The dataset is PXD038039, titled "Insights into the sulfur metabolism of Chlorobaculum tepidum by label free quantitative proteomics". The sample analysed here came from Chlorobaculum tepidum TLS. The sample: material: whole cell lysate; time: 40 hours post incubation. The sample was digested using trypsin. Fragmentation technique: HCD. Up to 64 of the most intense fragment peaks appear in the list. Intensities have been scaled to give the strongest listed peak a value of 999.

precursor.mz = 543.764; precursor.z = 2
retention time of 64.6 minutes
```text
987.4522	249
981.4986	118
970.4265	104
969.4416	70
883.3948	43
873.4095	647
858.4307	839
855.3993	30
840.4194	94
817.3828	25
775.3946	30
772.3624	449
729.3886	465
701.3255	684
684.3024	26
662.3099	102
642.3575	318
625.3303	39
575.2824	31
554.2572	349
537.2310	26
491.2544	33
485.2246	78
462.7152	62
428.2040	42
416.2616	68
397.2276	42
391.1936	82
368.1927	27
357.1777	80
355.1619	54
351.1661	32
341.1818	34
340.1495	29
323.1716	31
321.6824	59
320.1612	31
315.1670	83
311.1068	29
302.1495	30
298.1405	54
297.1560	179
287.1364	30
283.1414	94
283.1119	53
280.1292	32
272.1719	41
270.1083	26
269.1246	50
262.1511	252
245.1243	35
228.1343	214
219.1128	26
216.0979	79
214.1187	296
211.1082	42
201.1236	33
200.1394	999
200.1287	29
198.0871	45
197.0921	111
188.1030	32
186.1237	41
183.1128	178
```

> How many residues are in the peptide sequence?
Number of residues: 9.

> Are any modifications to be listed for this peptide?
None to report.

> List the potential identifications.
VNTAFYESR [0.99]

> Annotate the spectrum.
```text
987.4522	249 y8
981.4986	118 ?
970.4265	104 y8-NH3
969.4416	70 y8-H2O
883.3948	43 ?
873.4095	647 y7
858.4307	839 ?
855.3993	30 y7-H2O
840.4194	94 ?
817.3828	25 ?
775.3946	30 ?
772.3624	449 y6
729.3886	465 ?
701.3255	684 y5
684.3024	26 y5-NH3
662.3099	102 ?
642.3575	318 ?
625.3303	39 ?
575.2824	31 ?
554.2572	349 y4
537.2310	26 y4-NH3
491.2544	33 ?
485.2246	78 y8-H2O^2
462.7152	62 ?
428.2040	42 y7-H2O^2
416.2616	68 ?
397.2276	42 ?
391.1936	82 y3
368.1927	27 b4-H2O
357.1777	80 ?
355.1619	54 ?
351.1661	32 y5^2
341.1818	34 ?
340.1495	29 ?
323.1716	31 ?
321.6824	59 ?
320.1612	31 int. TAF
315.1670	83 b3
311.1068	29 ?
302.1495	30 int. TAF-H2O
298.1405	54 b3-NH3
297.1560	179 b3-H2O
287.1364	30 int. NTA
283.1414	94 ?
283.1119	53 ?
280.1292	32 ?
272.1719	41 ?
270.1083	26 ?
269.1246	50 int. NTA-H2O
262.1511	252 y2
245.1243	35 y2-NH3
228.1343	214 ?
219.1128	26 int. AF
216.0979	79 int. NT
214.1187	296 b2
211.1082	42 ?
201.1236	33 ?
200.1394	999 ?
200.1287	29 ?
198.0871	45 int. NT-H2O
197.0921	111 b2-NH3
188.1030	32 int. NT-CO
186.1237	41 a2
183.1128	178 ?
```
Probable second peptide in the scan: NIESPEQLR/2 at m/z 543.28, with b2 = 228.1343; b3 = 357.1777; y3 = 416.2616; y5 = 642.3575; y6 = 729.3886; y7 = 858.4307